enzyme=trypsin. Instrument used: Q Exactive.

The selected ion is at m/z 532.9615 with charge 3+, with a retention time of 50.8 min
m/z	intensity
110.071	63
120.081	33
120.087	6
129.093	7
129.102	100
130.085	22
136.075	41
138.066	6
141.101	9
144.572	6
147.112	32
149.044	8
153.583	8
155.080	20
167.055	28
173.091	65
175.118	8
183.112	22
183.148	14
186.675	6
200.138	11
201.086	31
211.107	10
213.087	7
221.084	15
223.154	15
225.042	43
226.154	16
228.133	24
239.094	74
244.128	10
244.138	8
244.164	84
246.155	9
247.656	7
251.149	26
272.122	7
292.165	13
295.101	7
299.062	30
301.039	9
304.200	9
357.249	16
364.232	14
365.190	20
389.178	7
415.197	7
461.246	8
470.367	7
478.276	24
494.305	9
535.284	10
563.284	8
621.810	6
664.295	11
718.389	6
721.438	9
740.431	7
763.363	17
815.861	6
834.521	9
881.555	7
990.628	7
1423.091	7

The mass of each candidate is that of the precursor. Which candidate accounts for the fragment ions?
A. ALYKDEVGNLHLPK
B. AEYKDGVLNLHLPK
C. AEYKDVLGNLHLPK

B
Match counts for b and y ions: 7 for A, 12 for B and 9 for C.

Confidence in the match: 99%
Interpreted peaks: 129.102 y1-H2O; 244.164 y2; 173.091 a2; 110.071 imm(H); 136.075 imm(Y); 147.112 y1; 201.086 b2; 478.276 internal-LNLH; 130.085 y1-NH3; 365.190 internal-NLH; 763.363 b7; 357.249 y3; 226.154 y2-H2O; 364.232 internal-LHL; 664.295 b6; 834.521 y7; 494.305 y4; 304.200 y5++; 721.438 y6; 990.628 y9; 247.656 y4++; 272.122 internal-DGV